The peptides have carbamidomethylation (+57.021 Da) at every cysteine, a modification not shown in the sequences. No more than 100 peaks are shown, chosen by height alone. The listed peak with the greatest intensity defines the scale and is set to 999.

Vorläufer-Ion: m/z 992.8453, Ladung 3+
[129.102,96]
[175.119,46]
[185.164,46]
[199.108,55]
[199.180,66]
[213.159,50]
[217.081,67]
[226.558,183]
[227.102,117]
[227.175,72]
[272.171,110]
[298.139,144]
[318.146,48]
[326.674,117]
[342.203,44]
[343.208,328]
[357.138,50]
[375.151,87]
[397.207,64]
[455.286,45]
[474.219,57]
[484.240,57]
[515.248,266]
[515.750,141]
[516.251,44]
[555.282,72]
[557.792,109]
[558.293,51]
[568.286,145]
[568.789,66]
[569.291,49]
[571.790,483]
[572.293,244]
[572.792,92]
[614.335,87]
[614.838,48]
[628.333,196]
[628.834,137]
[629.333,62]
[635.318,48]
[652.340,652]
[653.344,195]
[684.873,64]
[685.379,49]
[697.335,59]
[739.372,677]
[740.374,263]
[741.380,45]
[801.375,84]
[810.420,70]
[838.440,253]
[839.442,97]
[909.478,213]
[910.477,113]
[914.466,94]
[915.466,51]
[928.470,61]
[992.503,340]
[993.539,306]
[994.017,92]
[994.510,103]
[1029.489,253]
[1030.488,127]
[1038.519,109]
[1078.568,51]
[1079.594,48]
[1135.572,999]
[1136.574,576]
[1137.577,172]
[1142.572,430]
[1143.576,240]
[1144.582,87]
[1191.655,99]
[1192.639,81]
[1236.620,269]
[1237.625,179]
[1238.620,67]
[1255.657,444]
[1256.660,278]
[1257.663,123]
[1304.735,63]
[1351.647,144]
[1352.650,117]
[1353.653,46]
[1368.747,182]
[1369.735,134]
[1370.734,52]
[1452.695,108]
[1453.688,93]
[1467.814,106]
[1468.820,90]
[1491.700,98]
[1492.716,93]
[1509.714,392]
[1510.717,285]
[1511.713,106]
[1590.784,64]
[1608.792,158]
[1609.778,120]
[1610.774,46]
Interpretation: IGM[+15.9949]KPEEIDLIIVGTDTPEAVSPPDAPR (confident)
Modifications: oxidation on M3 | Formula: C130H214N32O45S | Error: -0.7 ppm | Protein's organism: Fervidobacterium pennivorans
Fragment assignments: 175.119 -> y1, 185.164 -> internal-IV-CO, 199.108 -> internal-TP, 199.180 -> internal-LI-CO, 213.159 -> internal-IV, 217.081 -> internal-TD, 227.102 -> internal-PE, 227.175 -> internal-LI, 272.171 -> y2, 298.139 -> internal-PEA, 318.146 -> b3, 326.674 -> y6^2, 342.203 -> internal-IDL, 343.208 -> y3, 375.151 -> internal-GTDT, 397.207 -> internal-PEAV, 455.286 -> internal-IDLI, 484.240 -> internal-KPEE, 515.248 -> b9^2, 515.750 -> b9^2+i, 516.251 -> b9^2+2i, 555.282 -> y5, 568.286 -> y11^2, 568.789 -> y11^2+i, 569.291 -> y11^2+2i, 571.790 -> b10^2, 572.293 -> b10^2+i, 572.792 -> b10^2+2i, 628.333 -> b11^2, 628.834 -> b11^2+i, 629.333 -> b11^2+2i, 635.318 -> y6-NH3, 652.340 -> y6, 653.344 -> y6+i, 684.873 -> b12^2, 685.379 -> b12^2+i, 697.335 -> internal-PEEIDL, 739.372 -> y7, 740.374 -> y7+i, 741.380 -> y7+2i, 801.375 -> b7, 838.440 -> y8, 839.442 -> y8+i, 909.478 -> y9, 910.477 -> y9+i, 914.466 -> b8, 915.466 -> b8+i, 1029.489 -> b9, 1030.488 -> b9+i, 1038.519 -> y10, 1135.572 -> y11, 1136.574 -> y11+i, 1137.577 -> y11+2i, 1142.572 -> b10, 1143.576 -> b10+i, 1144.582 -> b10+2i, 1191.655 -> b11-CH4SO, 1236.620 -> y12, 1237.625 -> y12+i, 1238.620 -> y12+2i, 1255.657 -> b11, 1256.660 -> b11+i, 1257.663 -> b11+2i, 1304.735 -> b12-CH4SO, 1351.647 -> y13, 1352.650 -> y13+i, 1353.653 -> y13+2i, 1368.747 -> b12, 1452.695 -> y14, 1453.688 -> y14+i, 1467.814 -> b13, 1468.820 -> b13+i, 1491.700 -> y15-H2O, 1492.716 -> y15-H2O+i, 1509.714 -> y15, 1510.717 -> y15+i, 1511.713 -> y15+2i, 1590.784 -> y16-H2O, 1608.792 -> y16

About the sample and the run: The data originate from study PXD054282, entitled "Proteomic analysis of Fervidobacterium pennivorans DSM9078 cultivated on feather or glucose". Source species: Fervidobacterium pennivorans DSM 9078. The sample: strain: DSM 9078; genome: CP003260. The protease used was trypsin. Acquisition was done on Orbitrap Exploris 480.